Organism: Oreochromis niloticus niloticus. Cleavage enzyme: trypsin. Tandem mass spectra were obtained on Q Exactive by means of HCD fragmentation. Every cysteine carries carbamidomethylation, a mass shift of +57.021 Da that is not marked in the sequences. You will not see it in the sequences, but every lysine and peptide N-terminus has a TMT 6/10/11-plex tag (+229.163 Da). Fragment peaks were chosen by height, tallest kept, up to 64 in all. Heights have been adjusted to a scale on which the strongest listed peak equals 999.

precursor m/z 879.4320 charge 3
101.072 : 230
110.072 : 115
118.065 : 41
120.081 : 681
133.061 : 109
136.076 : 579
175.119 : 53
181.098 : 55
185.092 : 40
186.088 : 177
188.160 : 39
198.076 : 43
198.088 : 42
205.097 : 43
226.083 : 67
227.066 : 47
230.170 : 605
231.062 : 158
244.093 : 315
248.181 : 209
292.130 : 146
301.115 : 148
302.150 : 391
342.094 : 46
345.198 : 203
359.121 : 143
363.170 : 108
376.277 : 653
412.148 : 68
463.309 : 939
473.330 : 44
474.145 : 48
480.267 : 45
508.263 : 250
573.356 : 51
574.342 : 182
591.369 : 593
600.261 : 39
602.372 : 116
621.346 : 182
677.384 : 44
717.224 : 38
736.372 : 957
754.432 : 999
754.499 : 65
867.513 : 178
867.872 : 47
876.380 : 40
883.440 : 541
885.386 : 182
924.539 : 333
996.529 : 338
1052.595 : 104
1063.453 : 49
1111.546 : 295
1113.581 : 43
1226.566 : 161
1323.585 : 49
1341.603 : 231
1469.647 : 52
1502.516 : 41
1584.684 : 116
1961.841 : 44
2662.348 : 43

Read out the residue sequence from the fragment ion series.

The precursor, m/z 879.4320 with charge state 3+, has neutral mass 2635.274 Da.

y ladder as read from the C-terminus, with water plus a proton (19.018) as the base:
y1 376.277: +357.259 = K(+229.16)
y2 463.309: +87.032 = S
y3 591.369: +128.060 = Q
y4 754.432: +163.063 = Y
y5 867.513: +113.081 = L/I
y6 924.539: +57.026 = G
y7 1052.595: +128.056 = Q
From the last y ion to the intact peptide (MH+): 1583.69 = unidentified residues

b series read N-terminus first; origin at a proton (1.007):
b1 345.198: +344.191 = D with the terminal +229.16
b2 508.263: +163.065 = Y
b3 621.346: +113.083 = L/I
b4 736.372: +115.026 = D
b5 883.440: +147.068 = F
b6 996.529: +113.089 = L/I
b7 1111.546: +115.017 = D
b8 1226.566: +115.020 = D
b9 1341.603: +115.037 = D
b10 1469.647: +128.044 = Q
b11 1584.684: +115.037 = D

The peptide DYLDFLDDDQDQGIYQSK is the match, with a theoretical mass of 2635.270 Da. Telling L from I takes more than these masses.

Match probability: 0.99
Ions assigned:
101.072  imm Q
120.081  imm F
136.076  imm Y
186.088  internal QG
230.170  cleaved tag
231.062  internal DD
244.093  internal DQ
292.130  internal YQ
301.115  internal DQG
345.198  b1
359.121  internal DDQ
376.277  y1
463.309  y2
474.145  internal DDDQ
480.267  a2
508.263  b2
573.356  y3-18
574.342  y3-17
591.369  y3
621.346  b3
736.372  b4
754.432  y4
867.513  y5
883.440  b5
924.539  y6
996.529  b6
1052.595  y7
1111.546  b7
1226.566  b8
1323.585  b9-18
1341.603  b9
1469.647  b10
1584.684  b11